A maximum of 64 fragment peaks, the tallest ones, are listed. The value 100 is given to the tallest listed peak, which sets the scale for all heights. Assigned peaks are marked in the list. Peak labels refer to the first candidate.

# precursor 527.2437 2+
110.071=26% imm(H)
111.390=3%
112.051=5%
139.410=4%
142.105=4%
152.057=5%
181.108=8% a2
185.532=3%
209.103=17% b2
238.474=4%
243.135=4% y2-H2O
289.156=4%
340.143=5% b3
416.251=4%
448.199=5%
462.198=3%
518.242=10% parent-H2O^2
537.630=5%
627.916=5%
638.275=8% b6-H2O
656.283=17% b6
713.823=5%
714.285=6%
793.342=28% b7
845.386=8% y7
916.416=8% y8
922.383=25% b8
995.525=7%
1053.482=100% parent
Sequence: HAMTSQHEL (0.99)
Mods: none
Formula: C43H68N14O15S
Precursor error: +1.8 ppm
Intensity explained: 78%
Source protein: Vacuolar protein sorting-associated protein 54 (VPS54, Q9P1Q0)
Position in protein: 233-241
Neutral mass: 1052.473 Da
Residues whose order the peaks leave open: T4-Q6

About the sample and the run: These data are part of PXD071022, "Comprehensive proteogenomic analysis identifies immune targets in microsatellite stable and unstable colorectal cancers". Species: Homo sapiens. Experimental condition: material: primary tumor tissue (rectum); clinical group: rectum adenocarcinoma; extract: HLA class I peptides (W6/32 immunoprecipitation). Protease treatment was omitted before the peptides were measured. The peptides were measured on Orbitrap Ascend.